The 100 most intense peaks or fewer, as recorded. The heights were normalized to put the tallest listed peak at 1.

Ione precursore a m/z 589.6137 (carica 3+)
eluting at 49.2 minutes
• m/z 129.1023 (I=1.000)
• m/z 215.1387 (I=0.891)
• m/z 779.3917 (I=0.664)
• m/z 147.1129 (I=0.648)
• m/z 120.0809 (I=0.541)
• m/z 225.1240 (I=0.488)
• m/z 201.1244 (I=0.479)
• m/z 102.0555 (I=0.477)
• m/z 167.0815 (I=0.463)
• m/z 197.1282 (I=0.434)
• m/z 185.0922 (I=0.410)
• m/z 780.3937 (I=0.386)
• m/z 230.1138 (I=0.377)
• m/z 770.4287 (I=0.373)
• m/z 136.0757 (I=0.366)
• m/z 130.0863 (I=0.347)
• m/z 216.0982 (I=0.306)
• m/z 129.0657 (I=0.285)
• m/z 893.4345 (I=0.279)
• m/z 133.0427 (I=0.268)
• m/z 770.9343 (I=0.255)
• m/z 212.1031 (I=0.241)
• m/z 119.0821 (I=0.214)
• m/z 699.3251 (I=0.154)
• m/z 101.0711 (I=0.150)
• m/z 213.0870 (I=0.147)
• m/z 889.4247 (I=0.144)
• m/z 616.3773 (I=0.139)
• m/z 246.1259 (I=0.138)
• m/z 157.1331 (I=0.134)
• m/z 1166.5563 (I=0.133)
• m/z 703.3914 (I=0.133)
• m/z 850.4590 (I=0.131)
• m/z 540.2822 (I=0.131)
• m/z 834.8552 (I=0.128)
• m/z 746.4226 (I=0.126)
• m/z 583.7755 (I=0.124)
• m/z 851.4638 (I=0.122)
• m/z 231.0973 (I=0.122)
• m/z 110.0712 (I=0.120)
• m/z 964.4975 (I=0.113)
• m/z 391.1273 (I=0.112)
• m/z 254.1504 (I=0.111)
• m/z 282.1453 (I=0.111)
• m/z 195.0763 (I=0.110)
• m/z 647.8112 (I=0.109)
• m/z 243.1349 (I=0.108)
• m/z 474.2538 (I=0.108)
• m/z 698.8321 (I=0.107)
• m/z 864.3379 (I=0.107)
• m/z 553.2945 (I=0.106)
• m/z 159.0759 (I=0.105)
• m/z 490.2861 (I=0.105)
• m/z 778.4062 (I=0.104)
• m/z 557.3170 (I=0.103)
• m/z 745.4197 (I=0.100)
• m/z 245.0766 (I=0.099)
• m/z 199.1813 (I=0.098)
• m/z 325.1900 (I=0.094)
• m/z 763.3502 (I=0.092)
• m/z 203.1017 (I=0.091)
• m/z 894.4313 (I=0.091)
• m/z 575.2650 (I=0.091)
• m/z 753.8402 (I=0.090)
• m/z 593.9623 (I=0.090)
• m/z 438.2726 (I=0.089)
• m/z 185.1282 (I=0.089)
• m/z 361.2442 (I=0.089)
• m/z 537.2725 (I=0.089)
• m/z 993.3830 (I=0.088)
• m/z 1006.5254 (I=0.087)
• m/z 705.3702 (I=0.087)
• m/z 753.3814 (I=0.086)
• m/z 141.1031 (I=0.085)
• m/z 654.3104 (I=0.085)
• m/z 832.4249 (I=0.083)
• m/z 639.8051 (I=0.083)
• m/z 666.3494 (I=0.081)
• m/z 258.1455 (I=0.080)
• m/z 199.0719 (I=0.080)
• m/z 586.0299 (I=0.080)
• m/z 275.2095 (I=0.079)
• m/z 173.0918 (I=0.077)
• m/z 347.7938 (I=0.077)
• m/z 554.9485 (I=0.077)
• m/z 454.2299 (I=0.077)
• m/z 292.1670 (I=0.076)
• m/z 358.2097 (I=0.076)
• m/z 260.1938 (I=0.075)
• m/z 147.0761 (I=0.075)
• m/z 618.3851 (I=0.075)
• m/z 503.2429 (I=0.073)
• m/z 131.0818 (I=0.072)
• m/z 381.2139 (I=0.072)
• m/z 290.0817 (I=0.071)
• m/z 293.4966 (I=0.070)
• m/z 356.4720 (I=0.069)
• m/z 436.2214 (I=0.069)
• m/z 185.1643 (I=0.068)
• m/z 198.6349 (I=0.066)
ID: ELGATEC[Carbamidomethyl]INPQ[Deamidated]DYKK [very likely]; or ELGATEC[Carbamidomethyl]IN[Deamidated]PQDYKK [long shot]
The doubt is over which residue is modified.
Modifications: carbamidomethylation on C7 and deamidation on Q11
Formula: C75H119N19O28S
Monoisotopic mass: 1765.8193 Da
Matched intensity: 45%
Cleavages seen: 10 of 14
Residues the ladder does not order: E1-L2, G3-A4, T5-E6, P10-Q11
Assigned peaks, assuming the first: y_1 +K = 147.1129, y_2 +K = 275.2095, y_3 +Y = 438.2726, y_4 +D = 553.2945, y_6 +PQ[Deamidated] = 779.3917, y_7 +N = 893.4345, y_8 +I = 1006.5254, y_9 +C[Carbamidomethyl] = 1166.5563, y_9++ = 583.7755, y_11++ +TE = 698.8321, b_2 +EL = 243.1349, y_1-H2O = 129.1023, y_1-NH3 = 130.0863, y_9-NH3++ = 575.2650, y_13-H2O++ = 753.8402, b_2-H2O = 225.1240, b_3-H2O = 282.1453, b_5-H2O = 454.2299, a_1 = 102.0555, a_2 = 215.1387, int(GAT-H2O) = 212.1031, int(GAT) = 230.1138, int(INP) = 325.1900, int(TEC[Carbamidomethyl]) = 391.1273, imm C(cam) = 133.0427, imm Y = 136.0757, y_6 iso1 = 780.3937, y_7 iso1 = 894.4313

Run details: Organism: Homo sapiens. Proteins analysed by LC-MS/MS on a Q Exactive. The sample: method: Q Exactive, LC-MS/MS. The protease used was trypsin. Fragmented by HCD.